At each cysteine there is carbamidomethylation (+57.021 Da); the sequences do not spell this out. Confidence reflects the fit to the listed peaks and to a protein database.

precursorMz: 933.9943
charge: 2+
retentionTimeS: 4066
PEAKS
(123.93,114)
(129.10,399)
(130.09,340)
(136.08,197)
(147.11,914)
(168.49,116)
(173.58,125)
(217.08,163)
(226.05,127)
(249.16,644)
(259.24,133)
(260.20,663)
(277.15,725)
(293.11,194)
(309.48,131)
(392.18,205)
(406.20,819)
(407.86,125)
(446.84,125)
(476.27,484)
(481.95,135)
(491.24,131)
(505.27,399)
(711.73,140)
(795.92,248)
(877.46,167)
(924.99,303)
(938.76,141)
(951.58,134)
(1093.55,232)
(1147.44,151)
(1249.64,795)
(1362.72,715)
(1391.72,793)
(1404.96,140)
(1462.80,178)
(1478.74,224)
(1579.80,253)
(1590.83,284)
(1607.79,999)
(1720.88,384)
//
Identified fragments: 129.10: y1-H2O; 130.09: y1-NH3; 136.08: immonium Y; 147.11: y1; 217.08: internal SE; 249.16: a2; 260.20: y2; 277.15: b2; 293.11: internal YE; 392.18: internal YEV; 406.20: b3; 476.27: y4; 505.27: b4; 795.92: y15++; 877.46: y16++; 924.99: parent-H2O++; 1093.55: y10; 1249.64: y12; 1362.72: y13; 1391.72: b13; 1478.74: b14; 1579.80: a15; 1590.83: y15; 1607.79: b15; 1720.88: b16
Likeliest peptide: LYEVLGVTRSASDSEIK [near certain]
Theoretical neutral mass: 1865.9735 Da; Matched intensity: 84%; Bonds covered: 10 of 16; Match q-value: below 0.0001; Protein: DnaJ homolog subfamily A member 2-like (LOC113501015, A0A7E5WAV9); Organism: Trichoplusia ni; Order not fixed by the main ion series: G6-V7, T8-D13

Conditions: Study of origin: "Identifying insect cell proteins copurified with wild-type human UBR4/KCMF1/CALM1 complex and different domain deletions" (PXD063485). Sample species: Trichoplusia ni. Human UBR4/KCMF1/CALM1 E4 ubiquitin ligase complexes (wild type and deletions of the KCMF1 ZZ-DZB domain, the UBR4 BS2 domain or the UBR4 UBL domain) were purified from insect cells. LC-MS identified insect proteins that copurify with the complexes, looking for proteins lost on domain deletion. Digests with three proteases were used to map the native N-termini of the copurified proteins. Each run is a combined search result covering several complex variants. Conditions of this sample: strain: High Five cells; material: purified recombinant human UBR4/KCMF1/CALM1 complex with copurified insect proteins; extract: HisTrap affinity and size-exclusion purification. The digesting enzyme was trypsin. Which instrument and fragmentation? Orbitrap Exploris 480 and HCD.